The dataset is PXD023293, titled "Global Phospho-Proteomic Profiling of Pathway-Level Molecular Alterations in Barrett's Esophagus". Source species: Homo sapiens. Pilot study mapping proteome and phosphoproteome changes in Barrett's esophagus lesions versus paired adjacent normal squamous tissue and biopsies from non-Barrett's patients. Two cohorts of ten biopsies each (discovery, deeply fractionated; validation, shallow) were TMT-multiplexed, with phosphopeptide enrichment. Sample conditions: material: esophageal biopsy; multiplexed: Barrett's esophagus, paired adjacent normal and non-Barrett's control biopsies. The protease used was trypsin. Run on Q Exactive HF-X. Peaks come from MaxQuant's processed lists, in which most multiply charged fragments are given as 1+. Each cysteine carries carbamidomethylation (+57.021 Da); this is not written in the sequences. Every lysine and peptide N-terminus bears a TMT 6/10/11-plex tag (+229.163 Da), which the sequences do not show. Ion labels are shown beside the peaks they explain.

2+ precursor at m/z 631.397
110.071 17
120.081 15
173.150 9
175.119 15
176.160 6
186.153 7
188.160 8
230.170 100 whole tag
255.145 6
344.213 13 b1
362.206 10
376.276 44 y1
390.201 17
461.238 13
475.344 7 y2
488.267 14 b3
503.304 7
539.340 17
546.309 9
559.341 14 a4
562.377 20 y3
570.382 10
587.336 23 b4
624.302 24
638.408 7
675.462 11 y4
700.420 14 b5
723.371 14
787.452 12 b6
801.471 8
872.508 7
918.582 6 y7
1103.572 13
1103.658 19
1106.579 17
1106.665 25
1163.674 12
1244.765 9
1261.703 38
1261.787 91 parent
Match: NSGVISVK, probability 99%
Chemical formula: C50[13C]8H102N12[15N]2O16
Share of listed intensity explained: 51%
Bond coverage: 6 of 7
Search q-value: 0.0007
Source protein: Copine-3 (CPNE3, O75131)
Residues: 263-270
Measured neutral mass: 1260.779 Da
Stretches of unproven order: S2-G3